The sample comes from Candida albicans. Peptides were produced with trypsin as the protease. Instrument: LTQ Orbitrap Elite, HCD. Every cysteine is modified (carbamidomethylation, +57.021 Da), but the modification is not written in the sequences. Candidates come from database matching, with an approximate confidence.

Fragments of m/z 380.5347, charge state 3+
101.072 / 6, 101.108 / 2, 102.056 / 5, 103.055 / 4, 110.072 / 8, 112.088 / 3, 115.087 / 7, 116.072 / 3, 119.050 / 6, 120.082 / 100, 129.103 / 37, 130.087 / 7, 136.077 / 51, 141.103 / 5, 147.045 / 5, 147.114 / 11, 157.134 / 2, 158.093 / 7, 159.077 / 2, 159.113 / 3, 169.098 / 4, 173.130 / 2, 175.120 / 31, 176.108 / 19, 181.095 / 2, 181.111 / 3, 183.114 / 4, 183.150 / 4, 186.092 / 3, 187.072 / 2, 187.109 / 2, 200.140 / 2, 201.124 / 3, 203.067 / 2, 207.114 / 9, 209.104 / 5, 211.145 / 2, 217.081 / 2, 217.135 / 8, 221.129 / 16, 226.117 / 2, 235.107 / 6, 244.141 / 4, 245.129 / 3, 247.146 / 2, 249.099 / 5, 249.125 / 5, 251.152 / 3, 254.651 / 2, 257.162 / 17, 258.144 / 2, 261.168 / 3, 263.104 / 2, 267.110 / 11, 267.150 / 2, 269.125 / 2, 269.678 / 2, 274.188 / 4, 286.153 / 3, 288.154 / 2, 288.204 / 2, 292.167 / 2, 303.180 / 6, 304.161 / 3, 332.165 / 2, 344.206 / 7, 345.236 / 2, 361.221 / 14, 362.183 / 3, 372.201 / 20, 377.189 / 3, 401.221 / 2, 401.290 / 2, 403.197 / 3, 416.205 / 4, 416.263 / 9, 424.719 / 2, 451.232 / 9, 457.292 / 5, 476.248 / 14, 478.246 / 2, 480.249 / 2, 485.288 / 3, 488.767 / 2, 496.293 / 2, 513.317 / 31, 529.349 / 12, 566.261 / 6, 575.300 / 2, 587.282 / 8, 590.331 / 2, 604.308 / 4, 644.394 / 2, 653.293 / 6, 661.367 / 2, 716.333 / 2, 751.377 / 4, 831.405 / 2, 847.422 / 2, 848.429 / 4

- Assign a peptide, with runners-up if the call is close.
  * YKPFQDSVR	99%

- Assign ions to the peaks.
  immonium F 120.082, immonium Y 136.077, y1 175.120, y2-NH3 257.162, y3 361.221, y4 476.248, y5-NH3 587.282, y1-NH3 158.093, immonium Q 101.072, y5 604.308, y6 751.377, y2 274.188, y7-NH3++ 416.205, y7 848.429, immonium R-NH3 112.088, y3++ 181.111, y8-NH3++ 480.249, y7-NH3 831.405, b2 292.167, y7++ 424.719, y8++ 488.767, immonium K 101.108

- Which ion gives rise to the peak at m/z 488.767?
  You are looking at y8++ at m/z 488.767, which corresponds to the last 8 residues (KPFQDSVR), charge 2+.

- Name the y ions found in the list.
  y1, y2, y3, y4, y5, y6, y7 and y8.

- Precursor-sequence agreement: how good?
  The error is +4.5 ppm, given a calculated m/z of 380.5330.